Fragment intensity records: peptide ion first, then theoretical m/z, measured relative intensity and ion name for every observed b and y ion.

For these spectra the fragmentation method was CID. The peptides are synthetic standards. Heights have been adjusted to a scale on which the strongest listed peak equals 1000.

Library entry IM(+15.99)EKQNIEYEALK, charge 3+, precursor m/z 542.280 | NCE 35
166.1206:4 <y3^2+>,259.6358:15 <b4^2+>,260.1969:68 <y2>,261.1267:80 <b2>
312.1736:46 <y5^2+>,331.2340:74 <y3>,376.6949:30 <y6^2+>,380.6866:68 <b6^2+>
390.1693:48 <b3>,433.2369:72 <y7^2+>,437.2286:303 <b7^2+>,460.2766:70 <y4>
490.2584:52 <y8^2+>,501.7499:247 <b8^2+>,518.2643:147 <b4>,554.2877:11 <y9^2+>
583.2816:37 <b9^2+>,618.3351:37 <y10^2+>,623.3399:488 <y5>,646.3229:62 <b5>
647.8029:38 <b10^2+>,682.8564:786 <y11^2+>,683.3214:786 <b11^2+>,752.3825:1000 <y6>
756.3741:699 <y12^2+>,760.3658:156 <b6>,865.4666:480 <y7>,873.4499:55 <b7>
979.5095:31 <y8>,1002.4924:12 <b8>,1107.5681:20 <y9>,1235.6631:1 <y10>
1365.6355:4 <b11>

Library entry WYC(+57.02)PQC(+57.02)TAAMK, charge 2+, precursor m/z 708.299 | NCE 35
261.1412:9 <y5^2+>,278.1533:22 <y2>,349.1904:30 <y3>,350.1499:150 <b2>
405.1859:8 <y7^2+>,420.2275:20 <y4>,453.7122:24 <y8^2+>,510.1806:453 <b3>
521.2752:22 <y5>,533.7275:689 <y9^2+>,607.2333:5 <b4>,615.2592:46 <y10^2+>
681.3058:47 <y6>,735.2919:11 <b5>,809.3644:13 <y7>,895.3226:7 <b6>
906.4172:1000 <y8>,996.3702:8 <b7>,1066.4479:752 <y9>,1067.4073:243 <b8>
1138.4445:31 <b9>,1229.5111:23 <y10>,1269.4850:42 <b10>

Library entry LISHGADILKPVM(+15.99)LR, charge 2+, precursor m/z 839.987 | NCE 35
288.2030:22 <y2>,314.2074:10 <b3>,404.2216:4 <b8^2+>,435.2384:25 <y3>
436.7729:22 <y7^2+>,451.2664:89 <b4>,460.7636:10 <b9^2+>,493.3150:7 <y8^2+>
508.2878:67 <b5>,534.3068:27 <y4>,573.3375:8 <b11^2+>,579.3250:124 <b6>
586.3470:20 <y10^2+>,614.8577:44 <y11^2+>,631.3596:1000 <y5>,694.3519:564 <b7>
696.3894:447 <b13^2+>,759.4545:330 <y6>,783.4453:28 <y14^2+>,807.4359:707 <b8>
872.5386:265 <y7>,920.5200:380 <b9>,985.6227:265 <y8>,1048.6150:434 <b10>
1100.6497:119 <y9>,1145.6677:13 <b11>,1171.6868:70 <y10>,1228.7083:141 <y11>
1244.7361:17 <b12>,1365.7671:7 <y12>,1391.7715:10 <b13>,1452.7992:12 <y13>
1504.8556:8 <b14>,1565.8832:1 <y14>

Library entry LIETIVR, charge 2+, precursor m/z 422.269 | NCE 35
175.1190:21 <y1>,227.1754:327 <b2>,274.1874:49 <y2>,309.1845:7 <y5^2+>
356.2180:57 <b3>,365.7265:12 <y6^2+>,387.2714:35 <y3>,457.2657:19 <b4>
488.3191:145 <y4>,570.3497:21 <b5>,617.3617:1000 <y5>,669.4182:10 <b6>
730.4457:27 <y6>

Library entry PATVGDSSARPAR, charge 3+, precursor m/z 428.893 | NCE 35
169.0972:109 <b2>,175.1190:4 <y1>,250.1586:1 <y4^2+>,270.1448:48 <b3>
285.6772:1 <y5^2+>,329.1932:2 <y6^2+>,343.2088:10 <y3>,369.2133:28 <b4>
372.7092:473 <y7^2+>,458.7334:294 <y9^2+>,508.2676:183 <y10^2+>,520.2620:1 <b11^2+>
541.2617:80 <b6>,555.7805:7 <b12^2+>,558.7914:1000 <y11^2+>,570.3470:2 <y5>
594.3100:450 <y12^2+>,657.3791:1 <y6>,744.4111:1 <y7>,942.4639:2 <b10>

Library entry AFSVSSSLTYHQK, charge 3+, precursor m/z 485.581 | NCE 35
147.1128:1 <y1>,206.6188:1 <y3^2+>,219.1128:93 <b2>,275.1714:5 <y2>
288.1505:5 <y4^2+>,306.1448:11 <b3>,338.6743:7 <y5^2+>,395.2163:5 <y6^2+>
405.2133:4 <b4>,412.2303:4 <y3>,438.7323:3 <y7^2+>,482.2484:1 <y8^2+>
492.2453:1 <b5>,525.7643:101 <y9^2+>,575.2936:64 <y4>,575.2986:64 <y10^2+>
579.2773:1 <b6>,590.7853:1 <b11^2+>,618.8146:1000 <y11^2+>,654.8146:1 <b12^2+>
666.3093:1 <b7>,676.3413:9 <y5>,692.3488:32 <y12^2+>,779.3934:1 <b8>
789.4254:2 <y6>,876.4574:1 <y7>,963.4894:1 <y8>,1043.5044:1 <b10>
1050.5215:1 <y9>,1149.5898:1 <y10>

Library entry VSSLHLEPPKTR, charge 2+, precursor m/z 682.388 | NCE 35
274.1397:7 <b3>,276.1666:17 <y2>,319.1870:2 <b6^2+>,364.2085:12 <y6^2+>
387.2238:7 <b4>,404.2616:6 <y3>,432.2347:6 <b8^2+>,480.7611:23 <b9^2+>
489.2800:235 <y8^2+>,501.3144:27 <y4>,524.2827:132 <b5>,545.8220:33 <y9^2+>
589.3380:73 <y10^2+>,595.3324:23 <b11^2+>,598.3671:1000 <y5>,632.8541:88 <y11^2+>
637.3668:237 <b6>,727.4097:314 <y6>,766.4094:460 <b7>,840.4938:343 <y7>
863.4622:18 <b8>,960.5149:12 <b9>,977.5527:154 <y8>,1088.6099:13 <b10>
1090.6367:12 <y9>,1177.6688:3 <y10>,1189.6576:24 <b11>,1264.7008:1 <y11>

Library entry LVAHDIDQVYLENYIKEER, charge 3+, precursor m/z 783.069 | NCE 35
281.1532:13 <y4^2+>,284.1969:24 <b3>,304.1616:427 <y2>,325.1870:24 <b6^2+>
337.6952:13 <y5^2+>,382.7005:14 <b7^2+>,419.2269:56 <y6^2+>,421.2558:138 <b4>
433.2041:220 <y3>,446.7298:61 <b8^2+>,476.2484:269 <y7^2+>,496.2640:60 <b9^2+>
536.2827:187 <b5>,540.7697:99 <y8^2+>,561.2991:399 <y4>,577.7957:86 <b10^2+>
597.3117:129 <y9^2+>,634.3377:48 <b11^2+>,649.3668:149 <b6>,674.3832:440 <y5>
678.8433:362 <y10^2+>,698.8590:47 <b12^2+>,728.3776:53 <y11^2+>,755.8804:102 <b13^2+>
764.3937:245 <b7>,792.4069:310 <y12^2+>,837.4121:523 <b14^2+>,837.4465:523 <y6>
849.9203:524 <y13^2+>,892.4523:267 <b8>,906.4623:859 <y14^2+>,951.4894:426 <y7>
958.0016:28 <b16^2+>,991.5208:500 <b9>,1022.5229:707 <b17^2+>,1032.5052:1000 <y16^2+>
1080.5320:451 <y8>,1154.5841:273 <b10>,1193.6161:286 <y9>,1267.6681:88 <b11>
1356.6794:240 <y10>,1396.7107:97 <b12>,1455.7478:25 <y11>,1510.7537:24 <b13>
1583.8064:27 <y12>,1673.8170:23 <b14>,1698.8334:7 <y13>,1786.9010:15 <b15>
1811.9174:3 <y14>,1926.9443:4 <y15>

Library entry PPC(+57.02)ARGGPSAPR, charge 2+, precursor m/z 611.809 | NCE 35
175.1190:47 <y1>,195.1128:56 <b2>,272.1717:348 <y2>,343.2088:104 <y3>
348.6660:18 <b7^2+>,355.1435:191 <b3>,397.1923:59 <b8^2+>,399.2225:23 <y8^2+>
426.1806:73 <b4>,430.2408:97 <y4>,434.7410:151 <y9^2+>,440.7083:126 <b9^2+>
476.2269:98 <b10^2+>,514.7563:408 <y10^2+>,524.7533:192 <b11^2+>,527.2936:200 <y5>
563.2827:1000 <y11^2+>,582.2817:1000 <b5>,584.3151:614 <y6>,639.3032:81 <b6>
641.3365:994 <y7>,696.3246:72 <b7>,793.3774:33 <b8>,797.4377:62 <y8>
868.4748:106 <y9>,880.4094:38 <b9>,951.4465:879 <b10>,1028.5054:11 <y10>
1048.4993:206 <b11>,1125.5582:27 <y11>

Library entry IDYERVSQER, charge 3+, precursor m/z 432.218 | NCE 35
175.1190:9 <y1>,229.1183:168 <b2>,260.1297:7 <y4^2+>,304.1616:7 <y2>
309.6639:2 <y5^2+>,339.1663:5 <b5^2+>,387.7145:36 <y6^2+>,388.7005:8 <b6^2+>
392.1816:10 <b3>,432.2165:1 <b7^2+>,432.2201:1 <y3>,452.2358:78 <y7^2+>
496.2458:4 <b8^2+>,519.2521:32 <y4>,521.2242:7 <b4>,533.7675:898 <y8^2+>
560.7671:12 <b9^2+>,591.2809:1000 <y9^2+>,618.3206:6 <y5>,677.3253:5 <b5>
776.3937:1 <b6>,863.4258:1 <b7>

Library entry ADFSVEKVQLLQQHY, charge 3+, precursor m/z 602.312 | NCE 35
182.0812:7 <y1>,187.0713:26 <b2>,224.1030:1 <y3^2+>,288.1323:25 <y4^2+>
319.1401:24 <y2>,334.1397:64 <b3>,344.6743:34 <y5^2+>,389.1925:7 <b7^2+>
401.2163:38 <y6^2+>,421.1718:62 <b4>,438.7267:24 <b8^2+>,447.1987:92 <y3>
465.2456:47 <y7^2+>,502.7560:207 <b9^2+>,514.7798:28 <y8^2+>,520.2402:97 <b5>
559.2980:125 <b10^2+>,575.2573:224 <y4>,578.8273:35 <y9^2+>,615.8401:186 <b11^2+>
643.3486:513 <y10^2+>,649.2828:43 <b6>,679.8694:71 <b12^2+>,688.3413:219 <y5>
692.8828:788 <y11^2+>,736.3988:1000 <y12^2+>,743.8986:34 <b13^2+>,777.3777:35 <b7>
801.4254:254 <y6>,809.9330:788 <y13^2+>,812.4281:107 <b14^2+>,867.4465:59 <y14^2+>
876.4462:68 <b8>,929.4839:32 <y7>,1004.5048:40 <b9>,1028.5524:7 <y8>
1117.5887:36 <b10>,1230.6729:13 <b11>,1358.7314:1 <b12>,1618.8588:1 <y13>

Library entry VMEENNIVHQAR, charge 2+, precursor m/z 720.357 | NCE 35
231.1162:34 <b2>,246.1561:154 <y2>,360.1588:36 <b3>,362.2166:5 <y6^2+>
374.2146:263 <y3>,419.2381:9 <y7^2+>,476.2596:77 <y8^2+>,489.2014:34 <b4>
511.2736:1000 <y4>,533.7529:3 <b9^2+>,540.7809:153 <y9^2+>,597.7822:30 <b10^2+>
603.2443:38 <b5>,605.3022:481 <y10^2+>,610.3420:892 <y5>,633.3008:18 <b11^2+>
670.8224:379 <y11^2+>,723.4260:77 <y6>,830.3713:177 <b7>,837.4689:233 <y7>
929.4397:135 <b8>,951.5119:319 <y8>,1066.4987:277 <b9>,1080.5544:156 <y9>
1194.5571:219 <b10>,1209.5970:178 <y10>,1265.5942:162 <b11>,1340.6376:6 <y11>